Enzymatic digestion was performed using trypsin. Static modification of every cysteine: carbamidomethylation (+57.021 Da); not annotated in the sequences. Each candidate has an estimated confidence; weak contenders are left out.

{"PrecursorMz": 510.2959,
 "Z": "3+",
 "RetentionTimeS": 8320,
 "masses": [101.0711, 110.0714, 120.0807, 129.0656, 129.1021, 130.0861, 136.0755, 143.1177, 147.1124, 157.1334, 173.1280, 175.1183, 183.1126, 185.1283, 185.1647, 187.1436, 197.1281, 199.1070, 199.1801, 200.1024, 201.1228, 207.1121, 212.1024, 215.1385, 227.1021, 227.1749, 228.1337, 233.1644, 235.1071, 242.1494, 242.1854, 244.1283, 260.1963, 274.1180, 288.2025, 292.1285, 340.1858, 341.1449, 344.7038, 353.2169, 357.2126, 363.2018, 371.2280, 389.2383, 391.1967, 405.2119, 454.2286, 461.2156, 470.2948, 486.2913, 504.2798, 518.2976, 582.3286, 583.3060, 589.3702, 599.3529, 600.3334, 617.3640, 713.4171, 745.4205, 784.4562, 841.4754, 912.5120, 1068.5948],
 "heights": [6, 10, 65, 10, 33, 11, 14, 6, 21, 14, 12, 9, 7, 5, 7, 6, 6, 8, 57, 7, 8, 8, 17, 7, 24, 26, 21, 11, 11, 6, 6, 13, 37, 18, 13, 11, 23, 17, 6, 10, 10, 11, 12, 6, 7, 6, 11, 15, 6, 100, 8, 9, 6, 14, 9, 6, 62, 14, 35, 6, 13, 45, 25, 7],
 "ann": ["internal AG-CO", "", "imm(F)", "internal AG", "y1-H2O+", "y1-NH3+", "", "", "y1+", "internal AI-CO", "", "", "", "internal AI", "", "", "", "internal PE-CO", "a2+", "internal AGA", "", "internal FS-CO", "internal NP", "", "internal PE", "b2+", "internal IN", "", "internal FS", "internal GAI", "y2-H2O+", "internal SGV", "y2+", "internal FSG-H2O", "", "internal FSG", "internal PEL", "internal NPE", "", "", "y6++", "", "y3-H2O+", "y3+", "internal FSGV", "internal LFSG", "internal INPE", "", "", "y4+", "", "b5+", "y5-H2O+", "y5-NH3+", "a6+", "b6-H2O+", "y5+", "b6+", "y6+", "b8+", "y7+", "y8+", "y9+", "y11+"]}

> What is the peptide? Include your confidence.
LLFSGVAGAINPELK
Confidence in the match: 99%